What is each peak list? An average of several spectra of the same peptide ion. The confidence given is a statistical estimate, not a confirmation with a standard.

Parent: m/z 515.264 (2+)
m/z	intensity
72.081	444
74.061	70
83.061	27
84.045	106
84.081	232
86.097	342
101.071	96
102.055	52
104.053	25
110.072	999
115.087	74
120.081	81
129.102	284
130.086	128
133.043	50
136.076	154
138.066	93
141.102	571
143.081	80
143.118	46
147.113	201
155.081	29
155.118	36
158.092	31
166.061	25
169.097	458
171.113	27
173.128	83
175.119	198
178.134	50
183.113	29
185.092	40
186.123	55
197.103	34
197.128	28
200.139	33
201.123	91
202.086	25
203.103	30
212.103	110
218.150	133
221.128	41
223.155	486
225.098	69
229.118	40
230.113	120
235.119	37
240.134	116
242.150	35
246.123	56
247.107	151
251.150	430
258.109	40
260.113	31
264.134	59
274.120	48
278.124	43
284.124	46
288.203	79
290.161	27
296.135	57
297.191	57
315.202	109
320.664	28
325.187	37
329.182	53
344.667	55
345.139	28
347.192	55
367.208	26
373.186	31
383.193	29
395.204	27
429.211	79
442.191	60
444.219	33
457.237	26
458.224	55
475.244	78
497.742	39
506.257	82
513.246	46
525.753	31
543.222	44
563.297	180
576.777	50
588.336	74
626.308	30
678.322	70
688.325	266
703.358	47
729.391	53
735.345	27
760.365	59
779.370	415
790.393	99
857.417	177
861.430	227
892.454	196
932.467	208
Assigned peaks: 147.113: y1 +K, 218.150: y2 +A, 347.192: y3 +E, 588.336: y5 +IQ, 703.358: y6 +D, 790.393: y7 +S, 861.430: y8 +A, 932.467: y9 +A, 169.097: b2 +PA, 240.134: b3 +A, 442.191: b5 +SD, 129.102: y1-H2O, 130.086: y1-NH3, 200.139: y2-H2O, 201.123: y2-NH3, 329.182: y3-H2O, 457.237: y4-H2O, 458.224: y4-NH3, 141.102: a2, 506.257: prec-H2O++, 212.103: int(AAS-H2O), 230.113: int(AAS), 345.139: int(AASD), 84.045: E-H2O immonium, 84.081: K-NH3 immonium, 86.097: L/I immonium, 101.071: Q immonium, 102.055: E immonium
Best hit: PAASDIQEAK, 0.99
Modifications: none | Chemical formula: C43H72N12O17 | Share of listed intensity explained: 37% | Bonds covered: 8 of 9 | Source protein: Proline/betaine transporter (proP, P0C0L7) | Taxon: Escherichia coli

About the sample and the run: Sampled organism(s): Escherichia coli. Frag. method: HCD.